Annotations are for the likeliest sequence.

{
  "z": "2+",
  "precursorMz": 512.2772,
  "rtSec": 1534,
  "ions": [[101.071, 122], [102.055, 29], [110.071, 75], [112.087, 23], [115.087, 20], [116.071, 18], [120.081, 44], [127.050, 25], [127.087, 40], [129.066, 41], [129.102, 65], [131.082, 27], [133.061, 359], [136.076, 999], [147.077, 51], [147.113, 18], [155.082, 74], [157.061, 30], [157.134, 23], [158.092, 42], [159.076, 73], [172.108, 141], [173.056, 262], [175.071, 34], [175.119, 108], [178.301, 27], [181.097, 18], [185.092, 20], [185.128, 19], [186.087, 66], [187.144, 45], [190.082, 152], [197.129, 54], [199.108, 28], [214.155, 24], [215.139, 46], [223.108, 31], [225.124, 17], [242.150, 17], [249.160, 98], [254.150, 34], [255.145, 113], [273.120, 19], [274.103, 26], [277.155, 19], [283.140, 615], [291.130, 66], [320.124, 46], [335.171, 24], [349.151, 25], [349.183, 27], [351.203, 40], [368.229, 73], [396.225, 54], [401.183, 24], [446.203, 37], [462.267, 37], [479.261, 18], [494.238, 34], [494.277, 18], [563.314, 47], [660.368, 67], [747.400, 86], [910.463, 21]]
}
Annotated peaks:
mz,ion
112.087,immonium R-NH3
136.076,immonium Y
158.092,y1-NH3
175.119,y1
249.160,a2
277.155,b2
349.183,y3
462.267,y4
563.314,y5
660.368,y6
747.400,y7
910.463,y8
Rank 1: LYSPTLSSR (0.99)
Mods: none
Molecular formula: C45H74N12O15
Monoisotopic mass: 1022.5397 Da
Explained intensity: 32%
Bond coverage: 7 of 8
Source protein: Uncharacterized protein (O3P69_020071, A0AAW0TKJ7)
Observed mass: 1022.540 Da

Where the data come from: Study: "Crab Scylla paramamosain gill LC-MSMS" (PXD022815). Taxon: Scylla paramamosain. Digest: trypsin. Fragment spectra were generated by HCD and measured on Orbitrap Fusion Lumos.